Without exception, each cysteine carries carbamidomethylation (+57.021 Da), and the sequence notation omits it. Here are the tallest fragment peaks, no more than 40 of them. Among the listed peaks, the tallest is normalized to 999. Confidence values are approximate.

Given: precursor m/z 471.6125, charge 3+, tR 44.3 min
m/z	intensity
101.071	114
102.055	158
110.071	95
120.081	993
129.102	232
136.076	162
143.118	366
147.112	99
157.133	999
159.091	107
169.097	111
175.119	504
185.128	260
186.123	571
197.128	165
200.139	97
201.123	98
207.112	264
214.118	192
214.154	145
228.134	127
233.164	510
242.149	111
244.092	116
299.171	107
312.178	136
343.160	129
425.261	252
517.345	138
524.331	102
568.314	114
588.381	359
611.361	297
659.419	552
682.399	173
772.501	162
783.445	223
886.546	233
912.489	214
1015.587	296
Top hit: ALNVENLAATIKR
Match confidence: 99%
Modified residues: none | Theoretical neutral mass: 1411.8147 Da | Precursor error: +0.7 ppm | Explained intensity: 40% | Bond coverage: 9 of 12 | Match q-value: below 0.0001
Labelled peaks: 157.13 (a2), 659.42 (y6), 175.12 (y1), 588.38 (y5), 1015.59 (y9), 185.13 (b2), 886.55 (y8), 772.50 (y7), 102.06 (immonium E), 517.35 (y4), 343.16 (int. NVE), 299.17 (b3), 200.14 (y3-17(2+))
Apparently also in the isolation window: FIQLETASVLHR, charge 3, m/z 471.93; its peaks: 312.18 (y2), 425.26 (y3), 524.33 (y4), 611.36 (y5), 682.40 (y6), 783.45 (y7), 912.49 (y8)

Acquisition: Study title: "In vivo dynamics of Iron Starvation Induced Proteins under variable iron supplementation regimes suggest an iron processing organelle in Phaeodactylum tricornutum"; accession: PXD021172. The sample under study is from Phaeodactylum tricornutum. Proteolysis was carried out with trypsin. Mass spectrometer: Q Exactive Plus.